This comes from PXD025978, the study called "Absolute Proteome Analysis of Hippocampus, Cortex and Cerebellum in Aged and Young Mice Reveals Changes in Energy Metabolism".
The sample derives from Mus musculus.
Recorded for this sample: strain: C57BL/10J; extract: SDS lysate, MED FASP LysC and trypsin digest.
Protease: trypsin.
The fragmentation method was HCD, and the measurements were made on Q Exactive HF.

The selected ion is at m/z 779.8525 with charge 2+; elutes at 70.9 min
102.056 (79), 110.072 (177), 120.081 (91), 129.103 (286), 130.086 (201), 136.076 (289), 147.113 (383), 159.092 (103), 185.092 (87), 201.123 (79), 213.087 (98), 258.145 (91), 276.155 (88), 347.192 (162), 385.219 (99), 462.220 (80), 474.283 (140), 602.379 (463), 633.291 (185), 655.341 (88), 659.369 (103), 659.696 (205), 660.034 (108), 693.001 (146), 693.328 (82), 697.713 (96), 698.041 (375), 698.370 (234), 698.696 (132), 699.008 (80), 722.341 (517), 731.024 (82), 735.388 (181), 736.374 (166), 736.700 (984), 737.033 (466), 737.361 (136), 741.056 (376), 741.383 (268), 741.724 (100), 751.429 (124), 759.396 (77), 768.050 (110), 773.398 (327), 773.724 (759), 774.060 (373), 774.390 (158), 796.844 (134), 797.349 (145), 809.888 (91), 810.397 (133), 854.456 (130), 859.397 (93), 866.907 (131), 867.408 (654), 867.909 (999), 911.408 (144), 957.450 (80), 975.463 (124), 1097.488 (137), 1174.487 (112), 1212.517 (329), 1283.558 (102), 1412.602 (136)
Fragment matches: y1 +K (147.113) | y2 +E (276.155) | y3 +A (347.192) | y4 +D (462.220) | y9 (1174.487) | y11^2 +IR (722.341) | b3 +DIR (385.219) | b7 (911.408) | b8 +W (1097.488) | b9 +D (1212.517) | b10 +A (1283.558) | b11 +E (1412.602) | y1-H2O (129.103) | y1-NH3 (130.086) | y2-H2O (258.145) | a2 (201.123) | immonium E (102.056) | immonium Y (136.076) | immonium W (159.092)
Possible identities:
#1 DIRPYCYWDAEK, probability 0.99
Bonds covered: 7 of 11; Source protein: Aspartate aminotransferase, cytoplasmic (Got1, P05201); Protein positions: 155-166; Taxon: Mus musculus